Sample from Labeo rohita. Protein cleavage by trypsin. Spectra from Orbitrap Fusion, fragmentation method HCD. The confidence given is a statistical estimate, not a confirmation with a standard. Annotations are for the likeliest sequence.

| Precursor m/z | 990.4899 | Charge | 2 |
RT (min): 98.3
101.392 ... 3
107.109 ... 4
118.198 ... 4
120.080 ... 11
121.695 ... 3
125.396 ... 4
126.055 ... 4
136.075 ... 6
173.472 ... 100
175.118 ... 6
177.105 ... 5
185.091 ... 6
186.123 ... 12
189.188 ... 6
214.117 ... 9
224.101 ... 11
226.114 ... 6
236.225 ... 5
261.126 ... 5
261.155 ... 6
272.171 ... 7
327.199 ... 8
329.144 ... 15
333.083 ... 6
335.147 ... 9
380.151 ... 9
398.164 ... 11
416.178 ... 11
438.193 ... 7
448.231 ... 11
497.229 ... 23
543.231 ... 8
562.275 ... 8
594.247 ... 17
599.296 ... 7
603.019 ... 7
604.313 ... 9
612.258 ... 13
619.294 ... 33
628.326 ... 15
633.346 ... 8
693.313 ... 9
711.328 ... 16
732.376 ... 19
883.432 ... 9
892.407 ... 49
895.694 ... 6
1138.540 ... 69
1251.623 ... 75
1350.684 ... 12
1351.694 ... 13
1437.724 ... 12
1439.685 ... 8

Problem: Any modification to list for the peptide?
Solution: Yes. Mods: acetylation on the N-terminus, carbamidomethylation on C12 and carbamidomethylation on C17.

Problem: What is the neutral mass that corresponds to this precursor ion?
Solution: Using (m/z − 1.00728) × 2, the mass is 1978.965 Da.

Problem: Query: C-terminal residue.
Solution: Arginine [R].

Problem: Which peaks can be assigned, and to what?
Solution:
y1+: 175.118
y2+: 335.147
y3+: 448.231
y4+: 562.275
y5+: 619.294
y6+: 732.376
y7+: 892.407
y9+: 1138.540
y10+: 1251.623
y11+: 1350.684
y12+: 1437.724
y16++: 883.432
b5-H2O+: 438.193
b7-H2O+: 612.258
b8-H2O+: 711.328
internal-PS: 185.091
internal-PSGS: 329.144
internal-PSGSS: 416.178
imm(F): 120.080
y11+ iso1: 1351.694

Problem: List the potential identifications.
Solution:
1) (+42.01)-ATPSGSSVLFVC(+57.02)LGNIC(+57.02)R [99%]

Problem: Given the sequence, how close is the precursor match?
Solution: +2.4 ppm, based on a calculated m/z of 990.4875.

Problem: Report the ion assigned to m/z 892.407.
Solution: m/z 892.407 is labelled y7+, which refers to the last 7 residues (CLGNICR), charge 1+.